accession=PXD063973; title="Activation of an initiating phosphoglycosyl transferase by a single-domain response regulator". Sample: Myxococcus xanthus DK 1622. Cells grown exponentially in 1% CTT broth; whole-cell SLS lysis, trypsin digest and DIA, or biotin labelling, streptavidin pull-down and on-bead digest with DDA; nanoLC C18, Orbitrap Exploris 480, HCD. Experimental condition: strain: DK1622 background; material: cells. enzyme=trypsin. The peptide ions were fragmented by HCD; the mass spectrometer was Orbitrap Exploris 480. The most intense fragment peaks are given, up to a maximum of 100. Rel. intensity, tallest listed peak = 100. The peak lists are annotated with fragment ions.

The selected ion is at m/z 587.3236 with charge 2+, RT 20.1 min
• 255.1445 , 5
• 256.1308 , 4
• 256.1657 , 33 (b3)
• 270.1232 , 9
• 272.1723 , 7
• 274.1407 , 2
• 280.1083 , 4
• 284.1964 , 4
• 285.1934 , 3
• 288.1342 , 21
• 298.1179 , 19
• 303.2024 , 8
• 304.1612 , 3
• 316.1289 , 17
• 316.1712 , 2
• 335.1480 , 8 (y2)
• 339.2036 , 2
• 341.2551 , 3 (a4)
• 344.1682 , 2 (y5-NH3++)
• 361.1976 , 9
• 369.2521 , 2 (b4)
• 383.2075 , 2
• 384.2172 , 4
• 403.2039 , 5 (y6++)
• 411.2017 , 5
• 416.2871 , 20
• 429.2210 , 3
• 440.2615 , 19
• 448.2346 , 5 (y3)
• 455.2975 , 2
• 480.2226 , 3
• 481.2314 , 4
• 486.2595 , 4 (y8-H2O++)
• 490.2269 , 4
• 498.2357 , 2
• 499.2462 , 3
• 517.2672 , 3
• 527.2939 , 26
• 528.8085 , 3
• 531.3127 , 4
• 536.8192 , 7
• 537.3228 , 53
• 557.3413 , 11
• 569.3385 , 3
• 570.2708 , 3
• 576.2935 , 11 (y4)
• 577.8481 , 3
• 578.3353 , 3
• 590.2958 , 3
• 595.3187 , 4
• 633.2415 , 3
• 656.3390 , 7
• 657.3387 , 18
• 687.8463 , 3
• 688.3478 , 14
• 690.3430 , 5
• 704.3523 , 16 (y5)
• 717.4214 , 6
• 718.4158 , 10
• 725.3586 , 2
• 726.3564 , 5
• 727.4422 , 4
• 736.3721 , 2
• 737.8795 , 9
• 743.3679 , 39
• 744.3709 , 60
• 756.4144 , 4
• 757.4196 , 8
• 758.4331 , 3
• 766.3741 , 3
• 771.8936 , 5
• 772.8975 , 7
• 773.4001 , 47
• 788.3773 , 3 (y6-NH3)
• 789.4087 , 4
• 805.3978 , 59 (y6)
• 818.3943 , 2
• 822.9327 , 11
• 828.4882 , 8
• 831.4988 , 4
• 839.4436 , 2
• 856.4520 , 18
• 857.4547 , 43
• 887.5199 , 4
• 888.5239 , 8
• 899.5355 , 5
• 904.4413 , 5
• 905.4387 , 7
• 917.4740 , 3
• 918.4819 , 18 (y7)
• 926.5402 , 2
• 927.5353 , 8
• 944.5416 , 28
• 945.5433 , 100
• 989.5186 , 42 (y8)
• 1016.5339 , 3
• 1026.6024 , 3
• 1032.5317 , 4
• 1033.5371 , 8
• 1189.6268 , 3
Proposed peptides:
1) AIAITQQIC(+57.02)R (almost certain)
Elemental formula: C49H88N16O15S | Precursor error: -0.8 ppm | Share of listed intensity explained: 20% | Cleavages seen: 7 of 9 | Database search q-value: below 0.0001 | Organism: Myxococcus xanthus
Likely interfering peptide: EWLSESPAPR, 2+, precursor 586.29. Ions: y2 272.1723, b2 316.1289, y4 440.2615, y5 527.2939, y6 656.3390, y7 743.3679, y8 856.4520